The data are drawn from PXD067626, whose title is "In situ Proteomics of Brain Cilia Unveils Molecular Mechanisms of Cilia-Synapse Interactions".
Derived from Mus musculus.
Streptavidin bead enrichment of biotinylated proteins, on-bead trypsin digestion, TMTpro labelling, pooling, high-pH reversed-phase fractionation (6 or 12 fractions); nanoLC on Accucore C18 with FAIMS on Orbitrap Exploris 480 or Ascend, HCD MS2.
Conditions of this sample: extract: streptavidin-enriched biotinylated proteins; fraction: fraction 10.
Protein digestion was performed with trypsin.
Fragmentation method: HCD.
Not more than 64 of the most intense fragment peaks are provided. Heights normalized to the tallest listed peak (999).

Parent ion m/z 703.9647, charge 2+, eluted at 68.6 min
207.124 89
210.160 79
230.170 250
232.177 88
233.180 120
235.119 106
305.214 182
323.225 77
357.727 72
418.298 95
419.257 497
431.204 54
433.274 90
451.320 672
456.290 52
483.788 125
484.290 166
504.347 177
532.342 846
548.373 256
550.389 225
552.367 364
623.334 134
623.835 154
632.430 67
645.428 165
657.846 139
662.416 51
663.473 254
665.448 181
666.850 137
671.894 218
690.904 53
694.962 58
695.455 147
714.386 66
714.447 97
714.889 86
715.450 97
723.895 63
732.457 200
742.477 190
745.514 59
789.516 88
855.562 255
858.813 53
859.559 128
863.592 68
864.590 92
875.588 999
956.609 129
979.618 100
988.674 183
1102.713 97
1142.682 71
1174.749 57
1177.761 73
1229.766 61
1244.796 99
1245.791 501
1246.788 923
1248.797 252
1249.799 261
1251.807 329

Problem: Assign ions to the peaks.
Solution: 305.21 [whole tag], 419.26 [b1], 451.32 [y1], 504.35 [a2], 532.34 [b2], 552.37 [y2], 665.45 [y3], 694.96 [precursor-H2O^2+], 695.46 [precursor-NH3^2+], 742.48 [b4], 855.56 [b5], 875.59 [y5], 956.61 [b6], 988.67 [y6]

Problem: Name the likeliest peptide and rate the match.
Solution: [TMTpro]-NLPLLTK[TMTpro] - good

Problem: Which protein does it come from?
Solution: Tryptophan 5-hydroxylase 2 (Tph2, Q8CGV2), residues 240 to 246.